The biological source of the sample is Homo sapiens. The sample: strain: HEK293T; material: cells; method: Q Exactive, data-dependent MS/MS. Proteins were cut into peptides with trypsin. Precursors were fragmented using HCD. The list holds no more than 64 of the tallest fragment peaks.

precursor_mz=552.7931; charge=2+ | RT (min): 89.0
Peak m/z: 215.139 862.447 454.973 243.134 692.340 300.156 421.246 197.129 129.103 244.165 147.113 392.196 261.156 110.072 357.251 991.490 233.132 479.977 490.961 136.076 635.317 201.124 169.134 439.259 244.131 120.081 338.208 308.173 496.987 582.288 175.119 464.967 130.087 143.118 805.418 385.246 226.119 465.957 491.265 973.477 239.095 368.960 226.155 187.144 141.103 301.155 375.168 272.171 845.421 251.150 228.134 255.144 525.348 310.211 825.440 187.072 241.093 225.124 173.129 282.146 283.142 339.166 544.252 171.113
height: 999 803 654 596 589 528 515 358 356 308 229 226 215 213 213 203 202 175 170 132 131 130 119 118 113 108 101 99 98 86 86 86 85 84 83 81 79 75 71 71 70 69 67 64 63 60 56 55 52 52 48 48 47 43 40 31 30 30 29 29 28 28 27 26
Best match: IEGLGGSVMNK 0.99
Modified residues: none
Calculated mass: 1103.5645 Da
Mass error: +6.5 ppm
Share of listed intensity explained: 53%
Bonds covered: 9 of 10
Protein match: Protein phosphatase 1D (PPM1D, O15297)
Position in protein: 228-238
Precursor neutral mass: 1103.572 Da
Ions assigned: y1 +K (147.11), y2 +N (261.16), y3 +M (392.20), y4 +V (491.27), y6 +GS (635.32), y7 +G (692.34), y8 +L (805.42), y9 +G (862.45), y10 +E (991.49), b2 +IE (243.13), b3 +G (300.16), y1-H2O (129.10), y1-NH3 (130.09), y2-NH3 (244.13), y3-NH3 (375.17), y9-NH3 (845.42), y10-H2O (973.48), b2-H2O (225.12), b3-H2O (282.15), a2 (215.14), internal GL-CO (143.12), internal GL (171.11), internal EG (187.07), internal GLG (228.13)